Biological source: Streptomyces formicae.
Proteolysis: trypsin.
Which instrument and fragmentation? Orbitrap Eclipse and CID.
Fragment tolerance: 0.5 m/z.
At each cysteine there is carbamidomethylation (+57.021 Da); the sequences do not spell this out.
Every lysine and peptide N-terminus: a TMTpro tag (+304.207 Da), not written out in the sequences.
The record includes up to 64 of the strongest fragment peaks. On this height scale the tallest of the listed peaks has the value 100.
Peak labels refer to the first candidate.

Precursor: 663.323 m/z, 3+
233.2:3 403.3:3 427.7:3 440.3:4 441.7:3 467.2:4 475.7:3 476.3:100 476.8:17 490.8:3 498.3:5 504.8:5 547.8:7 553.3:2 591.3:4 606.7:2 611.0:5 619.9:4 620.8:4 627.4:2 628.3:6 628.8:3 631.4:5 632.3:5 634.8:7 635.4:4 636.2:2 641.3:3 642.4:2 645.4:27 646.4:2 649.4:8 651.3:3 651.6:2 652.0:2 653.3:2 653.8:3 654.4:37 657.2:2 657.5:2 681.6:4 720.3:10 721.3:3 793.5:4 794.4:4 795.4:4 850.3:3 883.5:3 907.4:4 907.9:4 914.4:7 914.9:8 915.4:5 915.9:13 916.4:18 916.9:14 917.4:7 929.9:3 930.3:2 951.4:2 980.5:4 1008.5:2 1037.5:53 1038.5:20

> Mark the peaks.
ion	m/z
y(4)+	403.3
y(7)+ +GPY	720.3
y(8)+ +Y	883.5
y(9)+ +P	980.5
y(9)++	490.8
y(10)+ +G	1037.5
b(7)+	951.4
b(7)++	476.3
b(8)+ +G	1008.5
b(8)++	504.8
b(9)++ +P	553.3
b(13)++	793.5
b(11)-H2O++	654.4
b(4)-NH3+ or y(6)-H2O+	645.4
y(7)+ isotope	721.3
y(10)+ isotope	1038.5

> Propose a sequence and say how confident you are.
- RGGSSSDGPYGPYNGGR | 99%

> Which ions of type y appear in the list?
y4, y7, y8, y9 and y10.

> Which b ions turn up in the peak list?
b7, b8, b9 and b13.

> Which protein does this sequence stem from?
DUF2516 family protein (J4032_34750, A0ABY3WTI1), residues 94 to 110 (not unique: other genes encoding it, 1).